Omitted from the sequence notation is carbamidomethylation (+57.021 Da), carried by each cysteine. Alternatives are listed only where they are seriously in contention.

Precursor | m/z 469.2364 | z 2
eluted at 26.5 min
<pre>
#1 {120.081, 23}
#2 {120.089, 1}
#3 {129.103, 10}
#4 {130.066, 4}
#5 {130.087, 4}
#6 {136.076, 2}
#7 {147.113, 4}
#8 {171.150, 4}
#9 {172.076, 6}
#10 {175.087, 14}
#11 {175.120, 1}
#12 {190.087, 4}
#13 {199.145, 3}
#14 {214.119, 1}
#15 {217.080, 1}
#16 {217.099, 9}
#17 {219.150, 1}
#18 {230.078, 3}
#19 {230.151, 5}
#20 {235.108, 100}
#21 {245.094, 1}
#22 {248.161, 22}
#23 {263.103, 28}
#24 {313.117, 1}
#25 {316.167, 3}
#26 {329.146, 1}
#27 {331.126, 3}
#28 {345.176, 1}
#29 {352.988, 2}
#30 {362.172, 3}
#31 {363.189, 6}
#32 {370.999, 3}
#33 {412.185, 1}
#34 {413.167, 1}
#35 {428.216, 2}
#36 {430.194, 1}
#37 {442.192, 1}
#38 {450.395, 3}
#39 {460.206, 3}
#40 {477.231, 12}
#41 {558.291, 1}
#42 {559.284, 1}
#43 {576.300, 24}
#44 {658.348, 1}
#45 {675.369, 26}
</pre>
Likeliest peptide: DFVVNDTK - 99%
Modifications: none; Elemental formula: C41H64N10O15; Calculated mass: 936.4553 Da; Error: +3.2 ppm; Cleavages seen: 6 of 7; Source protein: Ubiquitin carboxyl-terminal hydrolase 3 (USP3, Q9Y6I4); Residues: 100-107; Protein's organism: Homo sapiens; Order not fixed by the main ion series: D1-F2
Identified fragments: 147.113 = y(1)+ | 248.161 = y(2)+ | 363.189 = y(3)+ | 477.231 = y(4)+ | 576.300 = y(5)+ | 675.369 = y(6)+ | 263.103 = b(2)+ | 362.172 = b(3)+ | 129.103 = y(1)-H2O+ | 130.087 = y(1)-NH3+ | 230.151 = y(2)-H2O+ | 345.176 = y(3)-H2O+ | 460.206 = y(4)-NH3+ | 558.291 = y(5)-H2O+ | 658.348 = y(6)-NH3+ | 245.094 = b(2)-H2O+ | 235.108 = a(2)+ | 171.150 = int(VV-CO) | 199.145 = int(VV) | 214.119 = int(VN) | 230.078 = int(ND) | 313.117 = int(NDT-H2O) | 329.146 = int(VND) | 331.126 = int(NDT) | 428.216 = int(VVND) | 430.194 = int(VNDT) | 120.081 = F immonium

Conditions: Derived from Homo sapiens. The technique used to fragment the peptides was HCD.